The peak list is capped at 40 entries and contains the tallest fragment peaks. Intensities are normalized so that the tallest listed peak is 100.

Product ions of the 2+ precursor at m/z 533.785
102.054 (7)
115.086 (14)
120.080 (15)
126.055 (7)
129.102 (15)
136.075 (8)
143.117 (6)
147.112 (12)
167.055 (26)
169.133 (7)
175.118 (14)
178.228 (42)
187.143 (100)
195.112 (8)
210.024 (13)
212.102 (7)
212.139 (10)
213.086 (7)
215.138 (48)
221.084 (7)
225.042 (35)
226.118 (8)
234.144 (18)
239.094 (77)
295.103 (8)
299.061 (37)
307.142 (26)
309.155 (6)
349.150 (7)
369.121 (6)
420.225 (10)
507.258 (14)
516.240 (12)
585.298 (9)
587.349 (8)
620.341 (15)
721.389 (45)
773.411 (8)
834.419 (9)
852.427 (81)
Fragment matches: y1 at 147.112, y2 at 307.142, y3 at 420.225, y4 at 507.258, y5 at 620.341, y6 at 721.389, y7 at 852.427, b2 at 215.138, y1-H2O at 129.102, y7-H2O at 834.419, a2 at 187.143
Top hit: TLMTLSLC(+57.02)K
Est. probability: 99%
Modified residues: carbamidomethylation on C8
Theoretical neutral mass: 1065.5562 Da
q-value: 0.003
Measured neutral mass: 1065.555 Da

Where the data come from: Sample: Magallana hongkongensis. Peptides were produced with trypsin as the protease. Peptides were fragmented with HCD and the spectra were recorded on Orbitrap Fusion Lumos.